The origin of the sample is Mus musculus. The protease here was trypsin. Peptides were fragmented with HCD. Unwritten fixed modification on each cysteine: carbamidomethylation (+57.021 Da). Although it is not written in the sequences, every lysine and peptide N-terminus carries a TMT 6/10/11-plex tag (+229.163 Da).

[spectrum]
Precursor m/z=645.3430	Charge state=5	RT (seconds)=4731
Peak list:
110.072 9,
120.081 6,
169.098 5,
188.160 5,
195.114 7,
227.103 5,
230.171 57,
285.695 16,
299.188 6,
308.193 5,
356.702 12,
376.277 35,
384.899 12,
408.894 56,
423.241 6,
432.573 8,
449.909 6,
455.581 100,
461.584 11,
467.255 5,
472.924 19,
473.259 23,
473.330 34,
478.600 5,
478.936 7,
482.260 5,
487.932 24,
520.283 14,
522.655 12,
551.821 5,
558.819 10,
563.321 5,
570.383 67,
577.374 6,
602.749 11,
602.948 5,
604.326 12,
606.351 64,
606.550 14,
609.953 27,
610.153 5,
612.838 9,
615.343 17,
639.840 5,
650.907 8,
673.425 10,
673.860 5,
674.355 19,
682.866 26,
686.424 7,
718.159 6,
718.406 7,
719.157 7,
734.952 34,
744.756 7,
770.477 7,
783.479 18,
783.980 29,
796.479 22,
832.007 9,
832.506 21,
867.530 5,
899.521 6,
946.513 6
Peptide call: AAS[+79.9663]RDQLRDAS[+79.9663]PPPAFKPEPPK
Chance of being right: 99%
Calculated monoisotopic mass: 3221.6608 Da
Explained intensity: 40%
From protein: Tight junction protein 2 (Tjp2, Q9Z0U1)
Location: 958-979
Protein's organism: Mus musculus
Neutral mass: 3221.679 Da
Order not fixed by the main ion series: A1-S11, P18-E19
Assignments: imm F 120.081; whole tag 230.171; y3²⁺ 285.695; b4-H3PO4²⁺ 299.188; b5-H3PO4²⁺ 356.702; y1 376.277; y2 473.330; y10³⁺ 522.655; y3 570.383; y6²⁺ 577.374; b9-H3PO4²⁺ 612.838; y7²⁺ 650.907; int. PAFK 673.425; y8²⁺ 686.424; y9²⁺ 734.952; int. PPAFK 770.477; y10²⁺ 783.479; y10²⁺ iso1 783.980; y5 796.479; y11²⁺ 832.007; int. PPPAFK 867.530; int. PAFKPE 899.521